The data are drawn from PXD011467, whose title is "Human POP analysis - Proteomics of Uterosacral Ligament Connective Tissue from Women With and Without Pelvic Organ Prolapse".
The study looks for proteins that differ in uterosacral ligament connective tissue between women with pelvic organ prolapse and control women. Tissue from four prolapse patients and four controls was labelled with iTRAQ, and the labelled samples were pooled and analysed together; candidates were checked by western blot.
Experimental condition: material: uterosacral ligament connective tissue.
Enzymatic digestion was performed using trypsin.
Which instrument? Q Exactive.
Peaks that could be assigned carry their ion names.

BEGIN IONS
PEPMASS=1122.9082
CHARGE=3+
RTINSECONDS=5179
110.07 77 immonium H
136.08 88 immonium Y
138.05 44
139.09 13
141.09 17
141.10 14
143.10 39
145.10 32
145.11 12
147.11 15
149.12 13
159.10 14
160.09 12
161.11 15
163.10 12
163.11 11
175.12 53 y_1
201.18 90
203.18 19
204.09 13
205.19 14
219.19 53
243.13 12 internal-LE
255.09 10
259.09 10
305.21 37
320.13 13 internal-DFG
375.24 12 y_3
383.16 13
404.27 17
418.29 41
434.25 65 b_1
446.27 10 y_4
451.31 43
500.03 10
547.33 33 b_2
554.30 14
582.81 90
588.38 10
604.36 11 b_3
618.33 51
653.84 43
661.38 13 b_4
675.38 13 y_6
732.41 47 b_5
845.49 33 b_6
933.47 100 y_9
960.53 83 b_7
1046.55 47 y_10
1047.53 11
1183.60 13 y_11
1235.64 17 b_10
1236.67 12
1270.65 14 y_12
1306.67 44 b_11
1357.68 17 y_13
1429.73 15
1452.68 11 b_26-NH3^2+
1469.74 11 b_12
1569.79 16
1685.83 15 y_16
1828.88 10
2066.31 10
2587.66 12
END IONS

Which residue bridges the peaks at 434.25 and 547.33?
Spacing 113.08 -> leucine or isoleucine (L/I), residue mass 113.08.

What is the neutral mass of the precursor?
3365.703 Da, from (m/z − 1.00728) × 3.

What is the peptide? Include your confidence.
(itraq8)-ELGGAIDFGAAYVLEQASSHIGNSTQATVR [0.99]

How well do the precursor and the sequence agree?
Calculation gives m/z 1122.9126, hence an error of -3.9 ppm.

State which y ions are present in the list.
y1, y3, y4, y6, y9, y10, y11, y12, y13 and y16.

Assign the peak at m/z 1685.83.
Identity of m/z 1685.83: y_16 - the last 16 residues (EQASSHIGNSTQATVR), charge 1+.